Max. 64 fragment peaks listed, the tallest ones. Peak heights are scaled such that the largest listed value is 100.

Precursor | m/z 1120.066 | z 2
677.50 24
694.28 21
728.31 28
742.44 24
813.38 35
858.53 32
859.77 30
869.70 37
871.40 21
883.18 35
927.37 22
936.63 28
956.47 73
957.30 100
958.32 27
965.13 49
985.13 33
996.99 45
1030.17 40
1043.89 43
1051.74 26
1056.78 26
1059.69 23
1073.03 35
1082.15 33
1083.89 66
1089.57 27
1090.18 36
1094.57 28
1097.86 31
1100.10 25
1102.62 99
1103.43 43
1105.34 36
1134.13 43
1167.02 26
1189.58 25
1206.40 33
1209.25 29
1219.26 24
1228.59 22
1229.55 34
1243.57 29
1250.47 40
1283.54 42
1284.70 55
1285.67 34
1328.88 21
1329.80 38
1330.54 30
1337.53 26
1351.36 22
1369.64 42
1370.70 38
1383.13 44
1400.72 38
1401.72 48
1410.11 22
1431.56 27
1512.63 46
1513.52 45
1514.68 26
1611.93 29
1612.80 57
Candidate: VASGDVVVLATDGVFDNLYER
Confidence: high
Modified residues: none
Backbone bonds with an ion: 4 of 20
From protein: Protein phosphatase (KP509_13G062800, A0A8T2TIF5)
Fragment matches: 694.28 y_5, 956.47 y_7, 1512.63 y_13, 1611.93 y_14, 1283.54 b_14, 1094.57 y_9-H2O, 1513.52 y_13 isotope

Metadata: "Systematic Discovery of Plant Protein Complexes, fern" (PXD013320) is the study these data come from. The sample under study is from Ceratopteris richardii. Experimental condition: run type: fraction series; material: frond extract; extract: native extract, size exclusion chromatography. The protease used was trypsin. The spectra were recorded on Orbitrap Fusion. Fragments were measured at unit resolution, so match them within 0.5 m/z.